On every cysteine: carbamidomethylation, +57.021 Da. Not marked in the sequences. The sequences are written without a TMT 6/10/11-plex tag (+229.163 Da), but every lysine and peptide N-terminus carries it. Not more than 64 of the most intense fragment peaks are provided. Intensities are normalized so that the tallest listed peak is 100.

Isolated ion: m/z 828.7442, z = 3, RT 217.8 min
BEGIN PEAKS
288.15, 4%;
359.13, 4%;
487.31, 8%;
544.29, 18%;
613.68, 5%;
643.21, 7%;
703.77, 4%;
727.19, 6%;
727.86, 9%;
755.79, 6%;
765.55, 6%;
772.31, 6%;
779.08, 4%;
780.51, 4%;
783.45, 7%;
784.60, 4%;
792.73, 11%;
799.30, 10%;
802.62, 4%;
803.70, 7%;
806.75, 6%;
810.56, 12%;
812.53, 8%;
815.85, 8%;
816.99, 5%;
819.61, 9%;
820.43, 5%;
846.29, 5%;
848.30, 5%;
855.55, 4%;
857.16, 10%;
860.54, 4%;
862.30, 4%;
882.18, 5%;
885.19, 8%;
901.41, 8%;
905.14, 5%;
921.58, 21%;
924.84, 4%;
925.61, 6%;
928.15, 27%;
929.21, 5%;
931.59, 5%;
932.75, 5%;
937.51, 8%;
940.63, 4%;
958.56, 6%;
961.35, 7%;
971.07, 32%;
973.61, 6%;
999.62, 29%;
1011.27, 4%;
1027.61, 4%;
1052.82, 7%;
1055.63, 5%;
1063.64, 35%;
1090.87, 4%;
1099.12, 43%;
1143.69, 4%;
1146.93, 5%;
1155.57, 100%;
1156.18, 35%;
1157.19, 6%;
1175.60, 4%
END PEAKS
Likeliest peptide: HFDSAYLYEVEEEVGQAIR, probability 99%
Modified residues: only the fixed ones
Elemental formula: C109[13C]4H167N26[15N]O36
Share of listed intensity explained: 55%
Backbone bonds with an ion: 11 of 18
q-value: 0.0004
Source protein: 3-alpha-hydroxysteroid dehydrogenase (Akr1c9, P23457)
Location: 48-66
Protein's organism: Rattus norvegicus
Precursor neutral mass: 2483.211 Da
Residues whose order the peaks leave open: H1-D3, A5-V10
Peaks accounted for: 288.15 y2, 487.31 y4, 544.29 y5, 772.31 y7, 901.41 y8, 885.19 y15²⁺, 928.15 y16²⁺, 727.86 b10²⁺, 792.73 b11²⁺, 857.16 b12²⁺, 921.58 b13²⁺, 971.07 b14²⁺, 999.62 b15²⁺, 1063.64 b16²⁺, 1099.12 b17²⁺, 1155.57 b18²⁺

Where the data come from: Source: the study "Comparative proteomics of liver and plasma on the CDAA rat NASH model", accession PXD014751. organism=Rattus norvegicus. Sample details: strain: Han Wistar (RjHan:WI); time: 12 weeks on diet; diet: CDAA and CSAA animals mixed in one TMT plex. The peptides result from digestion with trypsin. The spectra come from Orbitrap Fusion Lumos, and fragmentation was by CID. Expect fragment mass errors of up to 0.5 m/z.